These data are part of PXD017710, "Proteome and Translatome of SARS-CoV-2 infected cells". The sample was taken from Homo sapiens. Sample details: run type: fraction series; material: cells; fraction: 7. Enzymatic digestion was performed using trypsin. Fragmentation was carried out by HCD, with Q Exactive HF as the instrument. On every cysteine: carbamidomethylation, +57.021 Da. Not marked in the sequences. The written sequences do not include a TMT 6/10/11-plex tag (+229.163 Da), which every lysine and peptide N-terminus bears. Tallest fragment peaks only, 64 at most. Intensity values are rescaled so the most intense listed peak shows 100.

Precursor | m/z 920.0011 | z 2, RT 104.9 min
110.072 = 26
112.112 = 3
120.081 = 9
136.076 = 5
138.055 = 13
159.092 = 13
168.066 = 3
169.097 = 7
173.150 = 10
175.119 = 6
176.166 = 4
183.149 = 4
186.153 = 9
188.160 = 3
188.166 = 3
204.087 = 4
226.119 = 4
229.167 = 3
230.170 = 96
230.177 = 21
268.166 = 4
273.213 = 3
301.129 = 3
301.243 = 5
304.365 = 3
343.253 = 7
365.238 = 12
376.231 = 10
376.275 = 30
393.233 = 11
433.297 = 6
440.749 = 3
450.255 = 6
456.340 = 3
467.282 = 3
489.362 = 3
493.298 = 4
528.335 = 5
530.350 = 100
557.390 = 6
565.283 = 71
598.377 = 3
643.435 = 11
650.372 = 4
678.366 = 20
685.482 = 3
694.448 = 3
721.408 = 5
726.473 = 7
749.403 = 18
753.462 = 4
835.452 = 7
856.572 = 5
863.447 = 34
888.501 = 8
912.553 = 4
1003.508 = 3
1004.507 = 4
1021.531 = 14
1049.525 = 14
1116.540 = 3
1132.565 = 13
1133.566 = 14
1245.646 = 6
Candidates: {"YGDLANWM(ox)IPGK": "99%"}
Modifications: oxidation on M8 | Calculated monoisotopic mass: 1837.9802 Da | Precursor error: +4.0 ppm | Bond coverage: 11 of 11 | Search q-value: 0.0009 | Precursor neutral mass: 1837.988 Da | Residues the ladder does not order: none
Assignments: y3 530.350; intact tag 230.170; b3 565.283; b6 863.447; y1 376.275; b4 678.366; b5 749.403; b8-64+i 1133.566; a7 1021.531; b7 1049.525; b8-64 1132.565; imm W 159.092; a1 365.238; b1 393.233; y4 643.435; a6 835.452; y5-64 726.473; b2 450.255; y2 433.297; b9-64 1245.646; a5 721.408; imm Y 136.076; internal IPG 268.166; y6-64 912.553; a4 650.372; internal NW 301.129